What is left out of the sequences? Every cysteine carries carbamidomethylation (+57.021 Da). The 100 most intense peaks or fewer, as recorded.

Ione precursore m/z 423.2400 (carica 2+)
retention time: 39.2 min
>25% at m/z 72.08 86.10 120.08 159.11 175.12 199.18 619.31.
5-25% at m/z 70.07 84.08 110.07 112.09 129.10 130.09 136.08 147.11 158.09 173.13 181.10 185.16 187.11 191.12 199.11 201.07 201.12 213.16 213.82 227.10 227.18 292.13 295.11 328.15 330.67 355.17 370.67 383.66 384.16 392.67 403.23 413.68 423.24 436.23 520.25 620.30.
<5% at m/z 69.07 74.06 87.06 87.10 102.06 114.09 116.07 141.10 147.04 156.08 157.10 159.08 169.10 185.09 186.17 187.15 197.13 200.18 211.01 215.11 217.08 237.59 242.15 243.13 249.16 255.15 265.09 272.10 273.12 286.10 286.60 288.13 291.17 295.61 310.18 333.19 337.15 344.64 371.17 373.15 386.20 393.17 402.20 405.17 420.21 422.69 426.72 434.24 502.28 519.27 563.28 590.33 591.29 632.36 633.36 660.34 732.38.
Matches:
- IISELDR (prob. 0.75)
Precursor neutral mass: 844.465 Da
Identified fragments:
  175.12 y1
  403.23 y3
  619.31 y5
  732.38 y6
  227.18 b2
  158.09 y1-NH3
  273.12 y2-NH3
  386.20 y3-NH3
  199.18 a2
  423.24 precursor²⁺
  86.10 L/I immonium
  102.06 E immonium
  112.09 R-NH3 immonium
  87.10 L/I immonium 13C
  200.18 a2 13C
  620.30 y5 13C

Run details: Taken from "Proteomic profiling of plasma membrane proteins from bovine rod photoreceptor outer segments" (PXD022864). Organisms in this study: Bos taurus and Mus musculus. The sample: material: retina serial section; section number: 2. Protease used: trypsin. These are HCD spectra acquired on Q Exactive HF.